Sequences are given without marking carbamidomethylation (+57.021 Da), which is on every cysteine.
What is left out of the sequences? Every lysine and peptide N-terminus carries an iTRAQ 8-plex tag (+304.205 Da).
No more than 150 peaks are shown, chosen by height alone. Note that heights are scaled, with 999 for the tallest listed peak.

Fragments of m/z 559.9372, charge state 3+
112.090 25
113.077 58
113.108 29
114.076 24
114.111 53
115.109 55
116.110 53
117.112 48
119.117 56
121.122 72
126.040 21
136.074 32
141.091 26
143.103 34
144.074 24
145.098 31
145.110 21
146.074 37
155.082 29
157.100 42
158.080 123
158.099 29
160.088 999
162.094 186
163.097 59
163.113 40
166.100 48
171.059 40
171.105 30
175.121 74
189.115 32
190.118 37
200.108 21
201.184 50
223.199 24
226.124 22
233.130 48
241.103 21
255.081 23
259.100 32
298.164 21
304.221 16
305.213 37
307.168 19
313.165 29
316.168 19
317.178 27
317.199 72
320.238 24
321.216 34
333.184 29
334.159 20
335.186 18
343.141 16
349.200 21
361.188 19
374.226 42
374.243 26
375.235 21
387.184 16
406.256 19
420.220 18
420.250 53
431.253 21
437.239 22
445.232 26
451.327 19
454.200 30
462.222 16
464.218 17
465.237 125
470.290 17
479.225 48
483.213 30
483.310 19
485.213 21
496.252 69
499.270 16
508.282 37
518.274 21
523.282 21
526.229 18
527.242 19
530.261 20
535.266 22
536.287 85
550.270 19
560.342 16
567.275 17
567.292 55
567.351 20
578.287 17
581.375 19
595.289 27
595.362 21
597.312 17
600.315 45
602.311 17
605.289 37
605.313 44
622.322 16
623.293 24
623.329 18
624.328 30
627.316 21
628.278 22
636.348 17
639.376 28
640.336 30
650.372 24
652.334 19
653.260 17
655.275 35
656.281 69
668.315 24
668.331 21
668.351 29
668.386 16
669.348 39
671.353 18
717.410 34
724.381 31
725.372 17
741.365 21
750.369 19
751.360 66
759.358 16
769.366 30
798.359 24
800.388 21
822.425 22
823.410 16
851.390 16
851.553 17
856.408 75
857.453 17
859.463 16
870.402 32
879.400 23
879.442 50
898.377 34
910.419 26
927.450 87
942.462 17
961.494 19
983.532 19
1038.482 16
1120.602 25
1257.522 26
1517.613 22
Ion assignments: reporter ion (113.108) | reporter ion (114.111) | reporter ion (115.109) | reporter ion (116.110) | reporter ion (117.112) | reporter ion (119.117) | reporter ion (121.122) | Imm-Y (136.074) | y1 (175.121) | tag ion (305.213) | y3-NH3 (316.168) | y3 (333.184) | y9^2 (464.218) | b1 (465.237) | y4-NH3 (479.225) | y4 (496.252) | a2 (508.282) | b2-H2O (518.274) | b2 (536.287) | y5-NH3 (550.270) | y5 (567.292) | b3-H2O (605.313) | y6 (668.331) | b4 (751.360) | b5 (822.425) | y8 (856.408) | b6 (879.442) | y9-NH3 (910.419) | y9 (927.450) | y10-NH3 (1038.482)
Peptide: CASQAGMTAYGTR
Conf.: very high
Could also be: none close
Elemental formula: C61[13C]7H112N21[15N]O23S2
Monoisotopic mass: 1676.7917 Da
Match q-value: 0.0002
Protein match: Calponin-3 (Cnn3, Q9DAW9)
Residues: 173-185
Residues whose order the peaks leave open: S3-Q4, G11-T12

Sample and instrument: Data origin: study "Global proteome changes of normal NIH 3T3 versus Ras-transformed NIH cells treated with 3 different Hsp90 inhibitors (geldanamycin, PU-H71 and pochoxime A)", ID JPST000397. Taxonomy: Mus musculus. The sample: material: cultured fibroblast cells; time: 24 h treatment; medium: DMEM with 10% fetal bovine serum; mixed in run: normal NIH-3T3 and Ras-transformed NIH-3T3 cells treated with vehicle (DMSO), geldanamycin, PU-H71 or pochoxime A. Enzyme: trypsin. The data come from TripleTOF 5600.